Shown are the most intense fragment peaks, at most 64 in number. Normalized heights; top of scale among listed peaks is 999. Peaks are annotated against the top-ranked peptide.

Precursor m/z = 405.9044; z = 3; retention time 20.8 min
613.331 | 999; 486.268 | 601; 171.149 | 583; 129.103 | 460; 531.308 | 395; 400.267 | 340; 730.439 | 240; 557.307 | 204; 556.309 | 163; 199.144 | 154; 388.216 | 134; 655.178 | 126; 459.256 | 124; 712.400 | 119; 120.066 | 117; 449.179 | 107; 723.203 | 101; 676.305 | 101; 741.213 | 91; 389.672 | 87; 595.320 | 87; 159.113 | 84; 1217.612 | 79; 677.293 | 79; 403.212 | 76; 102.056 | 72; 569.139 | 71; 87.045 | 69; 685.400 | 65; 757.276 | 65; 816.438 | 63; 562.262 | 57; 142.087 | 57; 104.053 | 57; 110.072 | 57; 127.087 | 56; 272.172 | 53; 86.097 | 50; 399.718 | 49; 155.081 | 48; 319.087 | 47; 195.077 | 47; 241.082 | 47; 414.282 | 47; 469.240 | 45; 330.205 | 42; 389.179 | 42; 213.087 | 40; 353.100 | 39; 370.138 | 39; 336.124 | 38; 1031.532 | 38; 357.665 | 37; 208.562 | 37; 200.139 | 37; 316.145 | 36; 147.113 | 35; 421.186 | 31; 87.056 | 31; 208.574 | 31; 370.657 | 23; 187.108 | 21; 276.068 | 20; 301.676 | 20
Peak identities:
m/z 86.097: imm. L/I
m/z 104.053: imm. M
m/z 129.103: y1-H2O
m/z 147.113: y1
m/z 330.205: y5²⁺
m/z 399.718: b7-H2O²⁺
m/z 400.267: y3
m/z 469.240: b4-NH3
m/z 486.268: b4
m/z 531.308: y4
m/z 557.307: b5
m/z 685.400: b6
m/z 730.439: y6
m/z 816.438: b7
Hits:
1. RTLDAKMPRK, probability 0.99
PTMs: none
Molecular formula: C51H94N18O14S
Theoretical neutral mass: 1214.6918 Da
Explained intensity: 36%
Bonds covered: 5 of 9
Protein's organism: Homo sapiens
Measured neutral mass: 1214.691 Da
Stretches of unproven order: R1-D4, P8-R9
Probable second peptide in the scan: VVGPPGTGK (2+, m/z 406.24): b2 199.144, y5 459.256, y6 556.309, y7 613.331, y8 712.400

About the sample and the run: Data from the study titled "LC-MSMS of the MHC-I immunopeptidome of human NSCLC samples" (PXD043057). This one is from Homo sapiens. The sample: material: lung tumor tissue; clinical group: non-small cell lung carcinoma; extract: MHC class I immunoprecipitation (W6/32), eluted peptides. Protease treatment was omitted before the peptides were measured. Acquired on orbitrap.